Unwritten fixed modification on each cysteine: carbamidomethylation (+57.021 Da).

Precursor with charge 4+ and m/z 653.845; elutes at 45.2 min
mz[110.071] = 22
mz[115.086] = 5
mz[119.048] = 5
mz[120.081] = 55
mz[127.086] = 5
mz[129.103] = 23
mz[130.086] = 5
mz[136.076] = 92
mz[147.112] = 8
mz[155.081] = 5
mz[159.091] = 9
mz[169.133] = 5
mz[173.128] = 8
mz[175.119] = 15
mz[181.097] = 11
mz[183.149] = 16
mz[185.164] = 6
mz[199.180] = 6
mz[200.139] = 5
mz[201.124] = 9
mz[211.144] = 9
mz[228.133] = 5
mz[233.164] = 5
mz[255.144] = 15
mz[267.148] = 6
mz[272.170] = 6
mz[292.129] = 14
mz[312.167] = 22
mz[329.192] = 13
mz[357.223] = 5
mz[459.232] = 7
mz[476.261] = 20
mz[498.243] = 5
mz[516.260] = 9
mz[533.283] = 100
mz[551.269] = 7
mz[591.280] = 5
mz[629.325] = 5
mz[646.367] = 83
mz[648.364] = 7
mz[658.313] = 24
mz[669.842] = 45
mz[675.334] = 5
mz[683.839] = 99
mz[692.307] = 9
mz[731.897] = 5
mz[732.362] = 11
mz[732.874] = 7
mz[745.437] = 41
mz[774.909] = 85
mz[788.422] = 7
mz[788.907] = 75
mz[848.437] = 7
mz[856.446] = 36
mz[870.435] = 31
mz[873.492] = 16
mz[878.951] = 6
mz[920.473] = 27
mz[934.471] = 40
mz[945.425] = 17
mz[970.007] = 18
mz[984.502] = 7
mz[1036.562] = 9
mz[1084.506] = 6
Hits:
1) VTRGEDTADRPPAPIYQVLGFGPR [99%]
Elemental formula: C116H182N34O35
Bond coverage: 16 of 23
Precursor neutral mass: 2611.351 Da
Residues the ladder does not order: V1-T2, G4-D6, T7-D9, P11-A13
Peaks accounted for: {"120.08": "F immonium", "127.09": "int. GP-CO", "136.08": "Y immonium", "155.08": "int. GP", "173.13": "a2", "175.12": "y1", "183.15": "int. PI-CO", "200.14": "int. QV-CO", "201.12": "b2", "211.14": "int. PI", "228.13": "int. QV", "255.14": "y2-NH3", "267.15": "y5 2+", "272.17": "y2", "292.13": "int. YQ", "312.17": "y3-NH3", "329.19": "y3", "357.22": "b3", "459.23": "y4-NH3", "476.26": "y4", "516.26": "y5-NH3", "533.28": "y5", "551.27": "b10 2+", "591.28": "b11-NH3 2+", "646.37": "y6", "658.31": "b6", "675.33": "b13-NH3 2+", "683.84": "b13 2+", "732.36": "b14 2+", "745.44": "y7", "788.91": "b15 2+", "870.44": "b16 2+", "873.49": "y8", "934.47": "b17 2+", "945.43": "b9", "1036.56": "y9", "1084.51": "b10-NH3"}

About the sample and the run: Experimental condition: run type: standard. Acquired with HCD fragmentation. Material: synthetic peptides.